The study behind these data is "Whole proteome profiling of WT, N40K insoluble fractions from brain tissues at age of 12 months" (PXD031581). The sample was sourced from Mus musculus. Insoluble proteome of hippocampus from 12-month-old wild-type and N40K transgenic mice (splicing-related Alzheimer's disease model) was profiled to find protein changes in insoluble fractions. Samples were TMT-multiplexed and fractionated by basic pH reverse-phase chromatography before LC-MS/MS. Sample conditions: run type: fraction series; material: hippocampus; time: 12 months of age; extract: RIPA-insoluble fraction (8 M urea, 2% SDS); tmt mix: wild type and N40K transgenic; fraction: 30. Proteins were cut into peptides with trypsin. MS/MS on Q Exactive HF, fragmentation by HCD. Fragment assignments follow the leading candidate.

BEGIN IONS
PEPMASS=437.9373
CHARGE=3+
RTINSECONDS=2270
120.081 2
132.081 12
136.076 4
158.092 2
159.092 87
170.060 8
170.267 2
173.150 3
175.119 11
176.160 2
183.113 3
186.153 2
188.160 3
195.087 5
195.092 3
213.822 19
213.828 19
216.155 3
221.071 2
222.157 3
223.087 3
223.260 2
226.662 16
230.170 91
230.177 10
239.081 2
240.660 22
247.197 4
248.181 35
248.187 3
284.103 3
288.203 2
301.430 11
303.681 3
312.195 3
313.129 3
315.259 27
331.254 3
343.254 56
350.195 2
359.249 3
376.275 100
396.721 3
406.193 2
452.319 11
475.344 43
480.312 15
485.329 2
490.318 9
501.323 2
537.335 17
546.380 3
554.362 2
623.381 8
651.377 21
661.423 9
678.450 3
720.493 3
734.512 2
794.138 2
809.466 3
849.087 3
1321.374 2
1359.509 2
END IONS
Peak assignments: 159.092 (imm(W)); 195.087 (internal-HG); 230.170 (tag ion); 240.660 (b2++); 315.259 (a1); 343.254 (b1); 359.249 (y1-NH3); 376.275 (y1); 452.319 (a2); 475.344 (y2); 480.312 (b2); 537.335 (b3); 623.381 (a4); 651.377 (b4); 661.423 (y3)
Shortlist: {"(tmt)-LHGNWVK(tmt)": 0.98}
PTMs: a TMT 6/10/11-plex tag on the N-terminus and a TMT 6/10/11-plex tag on K7
Elemental formula: C56[13C]8H100N14[15N]2O13
Mass error: +2.7 ppm
Explained intensity: 67%
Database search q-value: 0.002
Order taken from the database: none